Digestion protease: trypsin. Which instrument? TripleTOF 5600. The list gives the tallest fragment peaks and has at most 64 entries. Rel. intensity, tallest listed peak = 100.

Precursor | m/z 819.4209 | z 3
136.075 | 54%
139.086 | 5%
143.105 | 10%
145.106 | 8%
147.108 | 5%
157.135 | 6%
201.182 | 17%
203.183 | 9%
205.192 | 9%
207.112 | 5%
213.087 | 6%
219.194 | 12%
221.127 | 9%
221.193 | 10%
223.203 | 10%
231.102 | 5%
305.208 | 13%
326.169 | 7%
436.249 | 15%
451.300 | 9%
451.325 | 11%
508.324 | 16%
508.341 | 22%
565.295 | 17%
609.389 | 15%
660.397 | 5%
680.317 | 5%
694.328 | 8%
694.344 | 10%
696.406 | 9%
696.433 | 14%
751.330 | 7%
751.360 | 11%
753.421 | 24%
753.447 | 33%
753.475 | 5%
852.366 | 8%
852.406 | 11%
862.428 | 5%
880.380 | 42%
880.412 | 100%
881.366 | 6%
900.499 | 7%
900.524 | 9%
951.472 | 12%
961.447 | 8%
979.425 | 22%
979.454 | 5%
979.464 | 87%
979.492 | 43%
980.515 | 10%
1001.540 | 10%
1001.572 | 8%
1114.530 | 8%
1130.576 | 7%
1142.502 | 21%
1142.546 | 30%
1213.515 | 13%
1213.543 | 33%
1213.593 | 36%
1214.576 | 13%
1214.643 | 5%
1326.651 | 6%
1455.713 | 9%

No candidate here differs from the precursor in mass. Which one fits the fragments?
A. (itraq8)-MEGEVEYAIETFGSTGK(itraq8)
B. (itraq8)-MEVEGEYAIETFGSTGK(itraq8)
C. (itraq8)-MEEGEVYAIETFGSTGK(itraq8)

C, which is (itraq8)-MEEGEVYAIETFGSTGK(itraq8).

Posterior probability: 0.99
Explained peaks:
| m/z | ion |
|---|---|
| 451.325 | y1+ |
| 508.341 | y2+ |
| 609.389 | y3+ |
| 696.406 | y4+ |
| 753.447 | y5+ |
| 900.499 | y6+ |
| 1001.572 | y7+ |
| 436.249 | b1+ |
| 565.295 | b2+ |
| 694.344 | b3+ |
| 751.360 | b4+ |
| 880.412 | b5+ |
| 979.464 | b6+ |
| 1142.546 | b7+ |
| 1213.593 | b8+ |
| 1326.651 | b9+ |
| 1455.713 | b10+ |
| 961.447 | b6-H2O+ |
| 852.406 | a5+ |
| 951.472 | a6+ |
| 136.075 | imm(Y) |